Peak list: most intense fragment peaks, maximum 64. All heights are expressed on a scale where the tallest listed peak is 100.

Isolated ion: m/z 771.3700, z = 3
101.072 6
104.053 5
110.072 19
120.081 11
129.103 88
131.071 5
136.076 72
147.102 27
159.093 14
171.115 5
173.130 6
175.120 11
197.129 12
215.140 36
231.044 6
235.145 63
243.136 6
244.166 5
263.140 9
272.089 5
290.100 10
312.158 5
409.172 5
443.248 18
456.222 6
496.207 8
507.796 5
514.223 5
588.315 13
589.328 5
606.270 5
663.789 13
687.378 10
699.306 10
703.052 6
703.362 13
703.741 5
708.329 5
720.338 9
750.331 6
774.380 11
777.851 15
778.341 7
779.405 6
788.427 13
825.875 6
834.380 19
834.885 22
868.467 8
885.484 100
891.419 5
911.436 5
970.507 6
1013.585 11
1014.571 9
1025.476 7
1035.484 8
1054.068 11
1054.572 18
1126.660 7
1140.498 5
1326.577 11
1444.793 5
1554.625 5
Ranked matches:
1) ELSDSIIDLGEDNHASENTPR (highly likely, 90%)
PTMs: none
Monoisotopic mass: 2311.0564 Da
Explained intensity: 26%
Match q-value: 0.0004
Protein match: Autophagy-related protein 33 (ATG33, Q06485)
Taxon: Saccharomyces cerevisiae
Neutral mass: 2311.088 Da
Fragment matches: 110.072 = imm(H), 175.120 = y1, 215.140 = a2, 243.136 = b2, 272.089 = internal SDS-H2O, 290.100 = internal SDS, 312.158 = b3-H2O, 456.222 = y8^2, 514.223 = b5-H2O, 663.789 = y12^2, 720.338 = y13^2, 774.380 = y7, 777.851 = y14^2, 825.875 = y15-NH3^2, 834.380 = y15^2, 834.885 = y15^2 iso1, 911.436 = y8, 1025.476 = y9, 1035.484 = y19^2, 1140.498 = y10, 1326.577 = y12

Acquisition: Species sampled: Saccharomyces cerevisiae. Sample conditions: material: mitochondria; genotype: wild type; method: Orbitrap Exploris 480, DDA positive mode. Digestion was done with trypsin. Frag. method: HCD.